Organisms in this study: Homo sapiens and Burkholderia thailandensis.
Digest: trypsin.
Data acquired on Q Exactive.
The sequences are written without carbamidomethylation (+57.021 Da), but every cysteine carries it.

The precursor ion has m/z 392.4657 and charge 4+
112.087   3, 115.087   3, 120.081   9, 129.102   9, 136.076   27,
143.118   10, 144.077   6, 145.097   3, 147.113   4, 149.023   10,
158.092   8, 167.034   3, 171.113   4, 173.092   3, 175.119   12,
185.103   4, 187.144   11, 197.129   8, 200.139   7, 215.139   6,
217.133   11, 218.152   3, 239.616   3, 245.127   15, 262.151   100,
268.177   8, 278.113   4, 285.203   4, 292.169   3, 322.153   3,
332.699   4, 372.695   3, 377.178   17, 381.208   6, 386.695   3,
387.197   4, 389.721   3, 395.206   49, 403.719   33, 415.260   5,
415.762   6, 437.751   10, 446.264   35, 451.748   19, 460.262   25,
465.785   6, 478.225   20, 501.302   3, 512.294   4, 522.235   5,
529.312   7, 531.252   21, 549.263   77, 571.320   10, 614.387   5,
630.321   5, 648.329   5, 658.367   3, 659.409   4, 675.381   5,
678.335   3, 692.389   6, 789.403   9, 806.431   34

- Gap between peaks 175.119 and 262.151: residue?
  Spacing 87.032 -> serine (S), residue mass 87.032.

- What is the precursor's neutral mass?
  1565.834 Da, obtained as 4 × (m/z − 1.00728).

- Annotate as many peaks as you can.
  175.119 is y1, 262.151 is y2, 377.178 is y3, 478.225 is y4, 239.616 is y4²⁺, 549.263 is y5, 648.329 is y6, 381.208 is y7²⁺, 285.203 is b2, 692.389 is b5, 806.431 is b6, 403.719 is b6²⁺, 460.262 is b7²⁺, 158.092 is y1-NH3, 245.127 is y2-NH3, 531.252 is y5-H2O, 630.321 is y6-H2O, 372.695 is y7-NH3²⁺, 268.177 is b2-NH3, 512.294 is b4-NH3, 789.403 is b6-NH3, 395.206 is b6-NH3²⁺, 451.748 is b7-NH3²⁺, 143.118 is internal-VA-CO, 145.097 is internal-AT-CO, 171.113 is internal-VA, 173.092 is internal-AT, 278.113 is internal-YN, 522.235 is internal-PFYN, 112.087 is imm(R-NH3), 120.081 is imm(F), 136.076 is imm(Y)

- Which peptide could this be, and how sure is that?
  - KRPFYNIVATDSR (0.99)